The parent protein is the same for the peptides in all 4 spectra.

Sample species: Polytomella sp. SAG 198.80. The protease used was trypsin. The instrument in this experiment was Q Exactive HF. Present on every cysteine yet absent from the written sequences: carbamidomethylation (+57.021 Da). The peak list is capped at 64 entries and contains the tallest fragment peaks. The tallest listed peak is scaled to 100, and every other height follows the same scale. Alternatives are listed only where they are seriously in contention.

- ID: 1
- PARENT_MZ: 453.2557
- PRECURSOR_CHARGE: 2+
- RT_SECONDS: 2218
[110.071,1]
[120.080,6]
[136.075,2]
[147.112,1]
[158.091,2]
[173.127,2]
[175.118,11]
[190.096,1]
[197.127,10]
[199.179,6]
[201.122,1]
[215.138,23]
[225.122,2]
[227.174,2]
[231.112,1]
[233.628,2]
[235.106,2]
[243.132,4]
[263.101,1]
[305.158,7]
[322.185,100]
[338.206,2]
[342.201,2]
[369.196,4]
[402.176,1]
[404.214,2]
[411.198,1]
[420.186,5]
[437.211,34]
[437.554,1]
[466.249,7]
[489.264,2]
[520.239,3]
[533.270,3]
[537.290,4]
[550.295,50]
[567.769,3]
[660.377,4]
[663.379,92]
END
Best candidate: EILLDFR
How sure: high
Fragment matches: 120.080 = imm. F; 158.091 = y1-NH3; 175.118 = y1; 199.179 = internal IL-CO; 215.138 = a2; 225.122 = b2-H2O; 227.174 = internal IL; 235.106 = internal DF-CO; 243.132 = b2; 263.101 = internal DF; 305.158 = y2-NH3; 322.185 = y2; 338.206 = b3-H2O; 342.201 = internal LLD; 420.186 = y3-NH3; 437.211 = y3; 489.264 = internal LLDF; 533.270 = y4-NH3; 550.295 = y4; 663.379 = y5

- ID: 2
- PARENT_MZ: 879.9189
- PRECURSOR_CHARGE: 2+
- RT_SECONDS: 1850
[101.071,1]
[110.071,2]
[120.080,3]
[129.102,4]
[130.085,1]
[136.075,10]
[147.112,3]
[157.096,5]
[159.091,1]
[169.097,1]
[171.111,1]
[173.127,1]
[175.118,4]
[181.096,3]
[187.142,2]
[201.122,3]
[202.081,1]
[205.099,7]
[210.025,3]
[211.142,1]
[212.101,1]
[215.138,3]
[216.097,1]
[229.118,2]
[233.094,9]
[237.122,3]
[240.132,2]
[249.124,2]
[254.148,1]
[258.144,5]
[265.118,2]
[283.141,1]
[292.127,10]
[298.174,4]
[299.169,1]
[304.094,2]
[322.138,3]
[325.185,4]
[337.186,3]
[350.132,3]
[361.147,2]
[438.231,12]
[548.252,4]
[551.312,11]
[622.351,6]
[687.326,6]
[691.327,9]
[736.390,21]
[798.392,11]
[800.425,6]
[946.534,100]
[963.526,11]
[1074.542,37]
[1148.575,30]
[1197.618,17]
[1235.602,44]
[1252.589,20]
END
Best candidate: TMYQSSDPINALYQK
How sure: high
Fragment matches: 101.071 = imm. Q; 129.102 = y1-H2O; 130.085 = y1-NH3; 136.075 = imm. Y; 147.112 = y1; 205.099 = a2; 211.142 = internal PI; 216.097 = internal QS; 233.094 = b2; 258.144 = y2-NH3; 292.127 = internal YQ; 299.169 = internal INA; 325.185 = internal PIN; 438.231 = y3; 551.312 = y4; 622.351 = y5; 736.390 = y6; 946.534 = y8; 1148.575 = y10; 1235.602 = y11

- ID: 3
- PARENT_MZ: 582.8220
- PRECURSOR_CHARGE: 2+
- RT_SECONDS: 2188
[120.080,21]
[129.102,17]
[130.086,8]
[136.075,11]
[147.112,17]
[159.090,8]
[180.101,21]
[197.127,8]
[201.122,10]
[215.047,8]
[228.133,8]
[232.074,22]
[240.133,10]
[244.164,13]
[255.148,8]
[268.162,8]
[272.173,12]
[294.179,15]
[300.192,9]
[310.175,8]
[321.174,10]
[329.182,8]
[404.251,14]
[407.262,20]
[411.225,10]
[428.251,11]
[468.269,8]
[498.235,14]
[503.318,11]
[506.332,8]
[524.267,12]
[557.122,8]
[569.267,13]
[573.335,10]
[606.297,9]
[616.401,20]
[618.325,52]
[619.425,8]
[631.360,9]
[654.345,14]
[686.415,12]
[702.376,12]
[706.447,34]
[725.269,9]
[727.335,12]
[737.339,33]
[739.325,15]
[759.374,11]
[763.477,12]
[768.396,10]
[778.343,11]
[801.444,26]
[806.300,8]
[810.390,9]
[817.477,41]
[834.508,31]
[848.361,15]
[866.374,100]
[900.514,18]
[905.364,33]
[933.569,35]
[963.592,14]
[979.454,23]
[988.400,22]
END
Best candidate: ACVQSLVLFK
How sure: high
Fragment matches: 120.080 = imm. F; 129.102 = y1-H2O; 130.086 = y1-NH3; 147.112 = y1; 232.074 = b2; 294.179 = y2; 300.192 = internal SLV; 329.182 = internal QSL; 407.262 = y3; 428.251 = internal VQSL; 506.332 = y4; 706.447 = y6; 817.477 = y7-NH3; 834.508 = y7; 933.569 = y8

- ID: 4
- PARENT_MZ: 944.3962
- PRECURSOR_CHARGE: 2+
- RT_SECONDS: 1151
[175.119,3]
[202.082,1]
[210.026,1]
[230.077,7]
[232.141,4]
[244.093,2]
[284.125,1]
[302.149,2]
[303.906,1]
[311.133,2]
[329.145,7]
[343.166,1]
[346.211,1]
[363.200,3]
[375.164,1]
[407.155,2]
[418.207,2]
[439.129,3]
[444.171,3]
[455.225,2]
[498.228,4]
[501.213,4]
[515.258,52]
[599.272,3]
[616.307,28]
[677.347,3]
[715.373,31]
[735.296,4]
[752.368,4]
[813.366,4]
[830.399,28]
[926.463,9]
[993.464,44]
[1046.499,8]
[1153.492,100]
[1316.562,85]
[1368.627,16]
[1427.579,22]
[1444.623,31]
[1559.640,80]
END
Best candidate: NDVDQYCYDVTPGEGR
How sure: high
Fragment matches: 175.119 = y1; 202.082 = a2; 230.077 = b2; 232.141 = y2; 244.093 = internal DQ; 284.125 = internal PGE; 311.133 = b3-H2O; 329.145 = b3; 407.155 = internal DQY; 418.207 = y4; 439.129 = internal CYD; 444.171 = b4; 498.228 = y5-NH3; 515.258 = y5; 599.272 = y6-NH3; 616.307 = y6; 715.373 = y7; 735.296 = b6; 813.366 = y8-NH3; 830.399 = y8; 993.464 = y9; 1153.492 = y10; 1316.562 = y11; 1427.579 = y12-NH3; 1444.623 = y12; 1559.640 = y13

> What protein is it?
Golgi apparatus protein 1 (PPAR00522_LOCUS16388, A0A7S0YM23, Polytomella parva).

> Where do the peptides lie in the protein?
ACVQSLVLFK (92-101), EILLDFR (162-168), NDVDQYCYDVTPGEGR (545-560), TMYQSSDPINALYQK (819-833).

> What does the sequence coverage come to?
Sequence coverage: 48/908 residues, 5%.